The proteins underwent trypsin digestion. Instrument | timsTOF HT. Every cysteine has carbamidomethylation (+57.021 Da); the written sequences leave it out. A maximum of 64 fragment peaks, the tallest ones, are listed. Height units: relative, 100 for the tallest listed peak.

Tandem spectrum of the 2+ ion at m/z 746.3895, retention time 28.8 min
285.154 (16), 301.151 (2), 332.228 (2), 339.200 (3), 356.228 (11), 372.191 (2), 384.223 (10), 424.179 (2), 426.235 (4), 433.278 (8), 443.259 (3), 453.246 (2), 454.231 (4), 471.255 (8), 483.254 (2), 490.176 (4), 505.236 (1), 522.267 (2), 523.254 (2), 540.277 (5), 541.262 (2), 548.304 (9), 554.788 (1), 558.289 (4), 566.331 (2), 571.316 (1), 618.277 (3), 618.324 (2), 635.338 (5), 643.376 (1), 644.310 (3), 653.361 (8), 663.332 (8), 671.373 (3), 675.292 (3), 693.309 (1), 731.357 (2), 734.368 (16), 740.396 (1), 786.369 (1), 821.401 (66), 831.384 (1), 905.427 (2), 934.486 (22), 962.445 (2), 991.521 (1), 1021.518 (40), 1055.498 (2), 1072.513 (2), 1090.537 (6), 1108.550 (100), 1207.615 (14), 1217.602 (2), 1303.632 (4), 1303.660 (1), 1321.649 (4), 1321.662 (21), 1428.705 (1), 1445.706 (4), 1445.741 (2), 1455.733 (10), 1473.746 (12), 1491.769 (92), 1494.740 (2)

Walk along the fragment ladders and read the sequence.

Precursor m/z 746.3895, charge 2+, neutral mass 1490.764 Da.

y series from the C-terminal end, starting value H2O + H+ (19.018):
y? 332.228: +313.210 = an unresolved gap
y? 433.278: +101.050 = T
y? 548.304: +115.026 = D
y? 663.332: +115.028 = D
y? 734.368: +71.036 = A
y? 821.401: +87.033 = S
y? 934.486: +113.085 = L/I
y? 1021.518: +87.032 = S
y? 1108.550: +87.032 = S
y? 1207.615: +99.065 = V
y? 1321.662: +114.047 = N
How far from the last y ion to MH+? 170.11 = a gap consistent with A + V, or G + L/I

b series (read from the N-terminus; start 1.007, a proton):
b? 285.154: +284.147 = a gap consistent with F + H, or Q + R
b? 384.223: +99.069 = V
b? 471.255: +87.032 = S
b? 558.289: +87.034 = S
b? 671.373: +113.084 = L/I

Sequence with mass gaps: [gap 170.11]NVSSLSADDT[gap 313.210]. Leu and Ile weigh the same, so both are written L.

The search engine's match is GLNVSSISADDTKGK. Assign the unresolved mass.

The gap of 170.11 is GL, calculated 170.106.
The gap of 313.210 is KGK, calculated 313.211.
Peptide mass: 1490.758 Da (calculated).

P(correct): 0.99
What each peak is: 332.228 -> y3 | 433.278 -> y4 | 548.304 -> y5 | 663.332 -> y6 | 734.368 -> y7 | 821.401 -> y8 | 934.486 -> y9 | 1021.518 -> y10 | 1108.550 -> y11 | 1207.615 -> y12 | 1321.662 -> y13 | 285.154 -> b3 | 384.223 -> b4 | 471.255 -> b5 | 558.289 -> b6 | 671.373 -> b7 | 1090.537 -> y11-H2O | 1303.660 -> y13-H2O | 453.246 -> b5-H2O | 454.231 -> b5-NH3 | 540.277 -> b6-H2O | 541.262 -> b6-NH3 | 653.361 -> b7-H2O | 740.396 -> b8-H2O | 356.228 -> a4 | 443.259 -> a5 | 643.376 -> a7 | 1491.769 -> parent | 301.151 -> int. NVS